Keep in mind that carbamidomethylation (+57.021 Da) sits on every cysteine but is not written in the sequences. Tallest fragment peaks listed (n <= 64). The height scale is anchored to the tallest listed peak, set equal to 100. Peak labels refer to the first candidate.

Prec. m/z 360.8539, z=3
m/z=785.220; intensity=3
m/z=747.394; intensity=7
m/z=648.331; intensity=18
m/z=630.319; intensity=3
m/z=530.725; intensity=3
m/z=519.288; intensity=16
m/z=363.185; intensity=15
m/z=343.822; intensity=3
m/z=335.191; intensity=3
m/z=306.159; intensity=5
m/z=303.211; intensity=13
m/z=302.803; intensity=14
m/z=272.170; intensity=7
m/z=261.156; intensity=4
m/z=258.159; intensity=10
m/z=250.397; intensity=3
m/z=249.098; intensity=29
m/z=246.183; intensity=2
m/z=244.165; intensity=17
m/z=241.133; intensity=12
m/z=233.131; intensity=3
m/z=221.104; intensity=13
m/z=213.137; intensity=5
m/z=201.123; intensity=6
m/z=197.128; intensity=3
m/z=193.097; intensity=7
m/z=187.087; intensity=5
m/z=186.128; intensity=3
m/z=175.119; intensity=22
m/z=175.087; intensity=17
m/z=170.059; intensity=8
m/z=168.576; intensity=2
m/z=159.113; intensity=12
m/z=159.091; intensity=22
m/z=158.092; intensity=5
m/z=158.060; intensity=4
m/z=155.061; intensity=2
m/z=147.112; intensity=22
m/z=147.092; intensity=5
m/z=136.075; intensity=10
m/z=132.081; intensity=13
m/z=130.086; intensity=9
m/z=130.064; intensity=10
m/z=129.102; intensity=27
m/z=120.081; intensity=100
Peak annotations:
175.119	y1
303.211	y2
519.288	y4
648.331	y5
747.394	y6
158.092	y1-NH3
630.319	y5-H2O
306.159	a2
120.081	imm(F)
159.091	imm(W)
Top candidate: FWVESEKR - very strong
Modifications: none | Chemical formula: C50H73N13O14 | Calculated mass: 1079.5400 Da | Mass error: -0.1 ppm | Share of listed intensity explained: 40% | Protein match: Large ribosomal subunit protein bL28 (rpmB, B4F0W9) | Measured neutral mass: 1079.540 Da | Order not fixed by the main ion series: F1-W2, S5-E6

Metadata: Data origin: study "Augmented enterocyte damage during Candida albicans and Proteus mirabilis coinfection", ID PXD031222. The study's record names Candida albicans and Proteus mirabilis HI4320. Sample conditions: strain: HI4320; medium: KBM cell culture medium; treatment: none (unconditioned medium); time: 5 h. Protein cleavage by trypsin. The experiment used Q Exactive HF as its mass spectrometer.